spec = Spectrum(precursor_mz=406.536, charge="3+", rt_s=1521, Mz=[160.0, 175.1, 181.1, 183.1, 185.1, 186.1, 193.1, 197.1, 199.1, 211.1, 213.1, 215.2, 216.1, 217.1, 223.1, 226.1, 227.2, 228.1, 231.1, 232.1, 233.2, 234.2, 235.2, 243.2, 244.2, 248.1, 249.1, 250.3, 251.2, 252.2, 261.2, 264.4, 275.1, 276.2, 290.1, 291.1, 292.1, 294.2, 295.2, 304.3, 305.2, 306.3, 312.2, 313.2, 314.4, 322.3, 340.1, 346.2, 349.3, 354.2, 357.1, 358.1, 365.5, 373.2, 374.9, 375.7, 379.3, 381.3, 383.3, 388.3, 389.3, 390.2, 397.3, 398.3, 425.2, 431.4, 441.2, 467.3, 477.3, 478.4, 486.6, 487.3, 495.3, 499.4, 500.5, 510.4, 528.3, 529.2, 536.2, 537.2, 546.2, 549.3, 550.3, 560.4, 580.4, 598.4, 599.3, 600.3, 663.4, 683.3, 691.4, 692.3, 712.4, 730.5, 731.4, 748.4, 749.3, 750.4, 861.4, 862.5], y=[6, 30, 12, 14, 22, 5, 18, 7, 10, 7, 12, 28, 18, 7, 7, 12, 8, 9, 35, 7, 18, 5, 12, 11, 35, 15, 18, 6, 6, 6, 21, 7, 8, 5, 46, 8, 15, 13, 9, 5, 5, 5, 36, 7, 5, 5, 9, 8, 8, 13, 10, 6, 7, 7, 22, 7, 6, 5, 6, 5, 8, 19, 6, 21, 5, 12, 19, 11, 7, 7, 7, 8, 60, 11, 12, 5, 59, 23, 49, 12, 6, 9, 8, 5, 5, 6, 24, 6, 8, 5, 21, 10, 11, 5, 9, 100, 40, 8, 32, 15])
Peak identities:
175.1,y1
228.1,b2
231.1,y5^3+
294.2,y2-H2O
312.2,y2
340.1,b3-NH3
374.9,y6^2+
431.4,y7^2+
441.2,y3
528.3,y4
529.2,y4 iso1
691.4,y5
692.3,y5 iso1
731.4,y6-NH3
748.4,y6
749.3,y6 iso1
861.4,y7
862.5,y7 iso1
Match: LNELGYSEHR
Conf.: 0.99
Calculated monoisotopic mass: 1216.5836 Da; Explained intensity: 35%; Measured neutral mass: 1216.586 Da; Order not fixed by the main ion series: L1-N2

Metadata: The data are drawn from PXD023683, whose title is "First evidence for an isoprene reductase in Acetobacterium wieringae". The sample: organism: enrichment culture (Acetobacterium wieringae and Comamonas sp.); material: cells; medium: H2/bicarbonate minimal medium; treatment: no isoprene; time: 10 days. The digesting enzyme was trypsin. Fragment spectra were generated by HCD and measured on Orbitrap Fusion Lumos. Fragment masses are of low resolution, good to about 0.5 m/z.